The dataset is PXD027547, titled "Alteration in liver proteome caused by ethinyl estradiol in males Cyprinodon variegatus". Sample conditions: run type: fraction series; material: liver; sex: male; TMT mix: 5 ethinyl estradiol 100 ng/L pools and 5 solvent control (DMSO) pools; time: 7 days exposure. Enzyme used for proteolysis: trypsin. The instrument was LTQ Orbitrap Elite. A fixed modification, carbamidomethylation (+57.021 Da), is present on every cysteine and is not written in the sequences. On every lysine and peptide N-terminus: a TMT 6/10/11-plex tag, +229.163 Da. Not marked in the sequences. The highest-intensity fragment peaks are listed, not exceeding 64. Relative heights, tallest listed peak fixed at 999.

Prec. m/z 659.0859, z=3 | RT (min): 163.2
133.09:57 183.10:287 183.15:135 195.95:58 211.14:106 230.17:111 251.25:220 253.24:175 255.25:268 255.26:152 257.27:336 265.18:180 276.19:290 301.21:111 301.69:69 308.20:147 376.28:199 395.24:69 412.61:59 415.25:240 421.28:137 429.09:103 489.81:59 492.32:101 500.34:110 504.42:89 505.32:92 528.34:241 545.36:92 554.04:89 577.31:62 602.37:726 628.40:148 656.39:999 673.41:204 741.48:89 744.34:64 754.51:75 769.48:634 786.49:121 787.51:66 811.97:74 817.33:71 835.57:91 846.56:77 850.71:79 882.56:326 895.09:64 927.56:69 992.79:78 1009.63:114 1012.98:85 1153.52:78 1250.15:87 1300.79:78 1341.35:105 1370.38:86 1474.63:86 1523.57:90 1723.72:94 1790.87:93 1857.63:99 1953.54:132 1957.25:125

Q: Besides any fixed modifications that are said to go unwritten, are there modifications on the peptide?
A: The answer is no.

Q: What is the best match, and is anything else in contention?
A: ANIQLLPPILAPEK (confident)

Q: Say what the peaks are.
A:
376.28: y1 +K
505.32: y2 +E
602.37: y3 +P
301.69: y3^2+
673.41: y4 +A
786.49: y5 +L
301.21: b1 +A
415.25: b2 +N
528.34: b3 +I
656.39: b4 +Q
769.48: b5 +L
882.56: b6 +L
489.81: y7-18^2+
500.34: a3
628.40: a4
741.48: a5
183.15: int LP-28
211.14: int LP
308.20: int LPP
421.28: int LLPP
492.32: int PPILA
230.17: tag ion

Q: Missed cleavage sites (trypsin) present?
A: No.

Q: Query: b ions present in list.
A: b1, b2, b3, b4, b5 and b6.